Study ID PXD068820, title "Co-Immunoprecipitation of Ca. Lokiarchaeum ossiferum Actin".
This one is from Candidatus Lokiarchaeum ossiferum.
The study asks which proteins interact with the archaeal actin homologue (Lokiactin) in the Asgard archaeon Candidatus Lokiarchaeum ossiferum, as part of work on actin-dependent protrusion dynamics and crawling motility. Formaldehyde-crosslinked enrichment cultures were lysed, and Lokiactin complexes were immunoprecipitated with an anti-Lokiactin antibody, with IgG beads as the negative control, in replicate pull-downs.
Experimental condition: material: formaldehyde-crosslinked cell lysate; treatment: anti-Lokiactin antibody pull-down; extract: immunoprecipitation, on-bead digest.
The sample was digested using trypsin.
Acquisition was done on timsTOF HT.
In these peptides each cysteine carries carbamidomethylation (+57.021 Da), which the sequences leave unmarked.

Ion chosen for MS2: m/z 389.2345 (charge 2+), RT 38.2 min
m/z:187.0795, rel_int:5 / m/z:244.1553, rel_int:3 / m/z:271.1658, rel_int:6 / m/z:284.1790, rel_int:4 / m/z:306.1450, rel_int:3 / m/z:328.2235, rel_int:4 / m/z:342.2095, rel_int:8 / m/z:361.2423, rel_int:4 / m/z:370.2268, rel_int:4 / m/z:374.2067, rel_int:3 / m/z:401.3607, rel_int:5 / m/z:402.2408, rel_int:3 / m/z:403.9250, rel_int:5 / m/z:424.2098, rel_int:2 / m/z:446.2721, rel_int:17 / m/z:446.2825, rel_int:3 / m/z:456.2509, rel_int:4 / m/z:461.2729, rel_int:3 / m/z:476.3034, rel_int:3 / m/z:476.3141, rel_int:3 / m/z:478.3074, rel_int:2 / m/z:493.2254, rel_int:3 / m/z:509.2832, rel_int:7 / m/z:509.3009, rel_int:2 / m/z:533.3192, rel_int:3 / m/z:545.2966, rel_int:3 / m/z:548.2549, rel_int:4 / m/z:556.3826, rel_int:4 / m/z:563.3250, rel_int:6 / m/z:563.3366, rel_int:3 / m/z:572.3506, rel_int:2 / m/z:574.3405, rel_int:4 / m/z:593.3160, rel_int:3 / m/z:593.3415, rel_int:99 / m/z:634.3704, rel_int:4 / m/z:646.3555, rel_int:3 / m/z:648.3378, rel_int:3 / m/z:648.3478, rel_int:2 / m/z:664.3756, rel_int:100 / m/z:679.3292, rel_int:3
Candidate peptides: {"LTIGFAR": "70%"}
Labelled peaks:
m/z:187.0795, rel_int:5, id:n/a / m/z:244.1553, rel_int:3, id:n/a / m/z:271.1658, rel_int:6, id:n/a / m/z:284.1790, rel_int:4, id:n/a / m/z:306.1450, rel_int:3, id:n/a / m/z:328.2235, rel_int:4, id:b3 / m/z:342.2095, rel_int:8, id:n/a / m/z:361.2423, rel_int:4, id:n/a / m/z:370.2268, rel_int:4, id:n/a / m/z:374.2067, rel_int:3, id:n/a / m/z:401.3607, rel_int:5, id:n/a / m/z:402.2408, rel_int:3, id:n/a / m/z:403.9250, rel_int:5, id:n/a / m/z:424.2098, rel_int:2, id:n/a / m/z:446.2721, rel_int:17, id:n/a / m/z:446.2825, rel_int:3, id:n/a / m/z:456.2509, rel_int:4, id:n/a / m/z:461.2729, rel_int:3, id:n/a / m/z:476.3034, rel_int:3, id:n/a / m/z:476.3141, rel_int:3, id:n/a / m/z:478.3074, rel_int:2, id:n/a / m/z:493.2254, rel_int:3, id:n/a / m/z:509.2832, rel_int:7, id:n/a / m/z:509.3009, rel_int:2, id:n/a / m/z:533.3192, rel_int:3, id:n/a / m/z:545.2966, rel_int:3, id:n/a / m/z:548.2549, rel_int:4, id:n/a / m/z:556.3826, rel_int:4, id:n/a / m/z:563.3250, rel_int:6, id:y5 / m/z:563.3366, rel_int:3, id:n/a / m/z:572.3506, rel_int:2, id:n/a / m/z:574.3405, rel_int:4, id:n/a / m/z:593.3160, rel_int:3, id:n/a / m/z:593.3415, rel_int:99, id:n/a / m/z:634.3704, rel_int:4, id:n/a / m/z:646.3555, rel_int:3, id:y6-H2O / m/z:648.3378, rel_int:3, id:n/a / m/z:648.3478, rel_int:2, id:n/a / m/z:664.3756, rel_int:100, id:y6 / m/z:679.3292, rel_int:3, id:n/a